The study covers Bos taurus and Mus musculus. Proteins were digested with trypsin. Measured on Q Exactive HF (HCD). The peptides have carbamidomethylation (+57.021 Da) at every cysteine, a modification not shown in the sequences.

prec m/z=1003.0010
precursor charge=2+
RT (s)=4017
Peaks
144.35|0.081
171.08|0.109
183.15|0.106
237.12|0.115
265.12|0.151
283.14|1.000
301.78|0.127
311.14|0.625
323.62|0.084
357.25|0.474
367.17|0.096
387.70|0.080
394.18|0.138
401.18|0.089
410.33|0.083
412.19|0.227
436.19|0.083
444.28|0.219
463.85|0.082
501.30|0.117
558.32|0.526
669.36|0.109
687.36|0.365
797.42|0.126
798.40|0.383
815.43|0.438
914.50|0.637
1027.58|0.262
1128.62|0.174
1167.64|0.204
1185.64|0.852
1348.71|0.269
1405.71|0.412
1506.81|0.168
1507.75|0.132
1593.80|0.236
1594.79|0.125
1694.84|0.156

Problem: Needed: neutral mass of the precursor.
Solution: 2003.987 Da, found by subtracting 1.00728 from the m/z and multiplying the difference by 2.

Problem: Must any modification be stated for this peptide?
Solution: Modifications to report: none.

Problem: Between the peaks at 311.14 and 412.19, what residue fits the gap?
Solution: The spacing comes out at 101.05. That corresponds to threonine (T), residue mass 101.05.

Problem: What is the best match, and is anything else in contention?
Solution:
1) FYTSTGYGTLVQEGGSPIK (0.99)

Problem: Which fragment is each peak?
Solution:
ion	m/z
a2	283.14
y12	1185.64
y9	914.50
b2	311.14
y6	558.32
y3	357.25
y8	815.43
y8-NH3	798.40
y7	687.36
y13	1348.71
y10	1027.58
y16	1593.80
b3	412.19
y4	444.28
y12-H2O	1167.64
y11	1128.62
y17	1694.84
int(YT)	265.12
b3-H2O	394.18
y16++	797.42
y5	501.30
int(YT-CO)	237.12
y7-H2O	669.36